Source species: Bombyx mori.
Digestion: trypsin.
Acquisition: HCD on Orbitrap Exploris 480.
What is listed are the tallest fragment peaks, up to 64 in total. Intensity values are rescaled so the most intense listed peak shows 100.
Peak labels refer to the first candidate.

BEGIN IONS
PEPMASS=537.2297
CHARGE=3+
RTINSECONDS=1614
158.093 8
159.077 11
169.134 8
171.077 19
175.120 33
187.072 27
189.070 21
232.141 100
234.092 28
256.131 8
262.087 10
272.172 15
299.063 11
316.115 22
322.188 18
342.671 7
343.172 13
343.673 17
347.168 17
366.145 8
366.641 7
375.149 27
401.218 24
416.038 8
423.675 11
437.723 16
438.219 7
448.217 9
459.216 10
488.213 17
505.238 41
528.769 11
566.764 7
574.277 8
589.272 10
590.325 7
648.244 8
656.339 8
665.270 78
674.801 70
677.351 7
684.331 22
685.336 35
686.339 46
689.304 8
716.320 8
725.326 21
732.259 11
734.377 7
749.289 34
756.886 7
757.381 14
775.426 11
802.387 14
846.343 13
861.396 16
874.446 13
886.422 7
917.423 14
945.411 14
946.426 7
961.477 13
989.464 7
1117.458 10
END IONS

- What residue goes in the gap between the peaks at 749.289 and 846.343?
  They sit 97.054 apart, and that matches proline (P) (residue mass 97.053).

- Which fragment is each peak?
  {"158.09": "y1-17", "159.08": "internal GT", "175.12": "y1", "232.14": "y2", "234.09": "a2", "262.09": "b2", "347.17": "y3", "366.15": "b6-18^2", "375.15": "b6^2", "423.68": "b7^2", "448.22": "y4", "488.21": "y5-17", "505.24": "y5", "566.76": "y10^2", "648.24": "y6-17", "665.27": "y6", "674.80": "y12^2", "716.32": "y13-18^2", "725.33": "y13^2", "732.26": "b6-17", "749.29": "b6", "846.34": "b7", "861.40": "y8", "917.42": "a8", "945.41": "b8"}

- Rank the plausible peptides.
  {"C[+57.0215]TSERDPVC[+57.0215]GTN[+0.9840]GR": 0.99}

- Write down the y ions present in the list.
  y1, y2, y3, y4, y5, y6, y8, y10, y12 and y13.